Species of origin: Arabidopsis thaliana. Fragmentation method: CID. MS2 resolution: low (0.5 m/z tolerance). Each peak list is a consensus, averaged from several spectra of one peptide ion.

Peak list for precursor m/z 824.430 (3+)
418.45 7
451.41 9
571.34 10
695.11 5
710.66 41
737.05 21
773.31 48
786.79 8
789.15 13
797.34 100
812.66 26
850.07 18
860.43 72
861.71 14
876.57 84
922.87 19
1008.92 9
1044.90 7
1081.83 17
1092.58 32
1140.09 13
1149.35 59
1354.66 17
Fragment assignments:
y7: 773.31
y8: 860.43
b1: 418.45
b7: 1081.83
b9: 1354.66
b13^2+: 850.07
b18^2+: 1092.58
b19^2+: 1149.35
b12-18^2+: 797.34
b14-18^2+: 876.57
b19-18^2+: 1140.09
y5-18 or b3-17: 571.34
Proposed peptides:
- (itraq8)-LLGYNTDC(cam)IGSISAIEDGLR, strong
Bond coverage: 7 of 19
Protein match: Bifunctional 3-dehydroquinate dehydratase/shikimate dehydrogenase, chloroplastic (EMB3004, Q9SQT8)
Residues: 417-436
Protein's organism: Arabidopsis thaliana